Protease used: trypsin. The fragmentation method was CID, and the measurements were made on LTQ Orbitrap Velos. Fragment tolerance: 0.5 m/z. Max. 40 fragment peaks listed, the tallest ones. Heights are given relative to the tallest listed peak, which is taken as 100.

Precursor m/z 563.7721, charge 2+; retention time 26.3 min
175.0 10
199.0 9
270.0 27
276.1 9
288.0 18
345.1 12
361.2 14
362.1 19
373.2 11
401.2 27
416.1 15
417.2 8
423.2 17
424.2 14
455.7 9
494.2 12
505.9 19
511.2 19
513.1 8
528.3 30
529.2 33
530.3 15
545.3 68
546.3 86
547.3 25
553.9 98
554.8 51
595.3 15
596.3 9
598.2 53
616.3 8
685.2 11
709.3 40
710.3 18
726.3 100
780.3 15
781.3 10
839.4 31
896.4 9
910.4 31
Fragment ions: 726.3 y6, 598.2 y5, 709.3 y6-NH3, 529.2 b5, 839.4 y7, 910.4 y8, 270.0 b3-H2O, 401.2 b4, 511.2 y4, 288.0 b3, 710.3 y6-NH3 isotope, 530.3 b5 isotope, 424.2 y3, 494.2 y4-NH3, 685.2 b7-H2O, 373.2 a4, 455.7 y8^2+, 199.0 b2-H2O, 616.3 b6
Call: DTAIQSSYNK, 0.99
Formula: C47H75N13O19 | Theoretical neutral mass: 1125.5302 Da | Error: -0.5 ppm | Share of listed intensity explained: 47% | Bonds covered: 6 of 9